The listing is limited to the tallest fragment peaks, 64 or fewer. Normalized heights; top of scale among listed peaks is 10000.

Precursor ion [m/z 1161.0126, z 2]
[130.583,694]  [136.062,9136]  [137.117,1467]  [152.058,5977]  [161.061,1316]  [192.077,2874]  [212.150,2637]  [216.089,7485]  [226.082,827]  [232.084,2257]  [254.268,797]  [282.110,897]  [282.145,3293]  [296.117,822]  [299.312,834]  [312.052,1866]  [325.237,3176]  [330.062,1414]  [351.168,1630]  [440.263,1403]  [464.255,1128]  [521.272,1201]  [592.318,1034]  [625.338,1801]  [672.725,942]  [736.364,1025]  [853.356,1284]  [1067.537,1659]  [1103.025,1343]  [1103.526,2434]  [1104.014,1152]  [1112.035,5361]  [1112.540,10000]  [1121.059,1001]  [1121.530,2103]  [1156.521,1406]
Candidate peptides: {"R[Label:13C(6)15N(4)]DS[Phospho]LGAYASQDANEQGQDLGK[Label:13C(6)15N(2)]": 0.99}
Mods: a heavy SILAC label on R1, phosphorylation on S3 and a heavy SILAC label on K21; Formula: C78[13C]12H144N23[15N]6O40P; Protein match: 182 kDa tankyrase-1-binding protein (TNKS1BP1, Q9C0C2); Location: 891-911; Precursor neutral mass: 2320.011 Da; Residues whose order the peaks leave open: R1-D2, S3-Y7, A8-D11, A12-Q15, G16-Q17, G20-K21
Fragment matches: y1-18 = 137.117 | y2 = 212.150 | b2 = 282.145 | y3 = 325.237 | b3-98 = 351.168 | y4 = 440.263 | b4-98 = 464.255 | b5-98 = 521.272 | b6-98 = 592.318 | y6 = 625.338 | y7-17 = 736.364 | b7 = 853.356 | y10 = 1067.537 | precursor-98^2+ = 1112.035 | precursor-98^2+ isotope = 1112.540 | b11-98 = 1156.521

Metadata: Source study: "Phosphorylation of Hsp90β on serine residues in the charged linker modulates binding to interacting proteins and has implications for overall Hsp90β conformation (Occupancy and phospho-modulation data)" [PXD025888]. This sample is of Homo sapiens origin. Spectrometer: Orbitrap Fusion.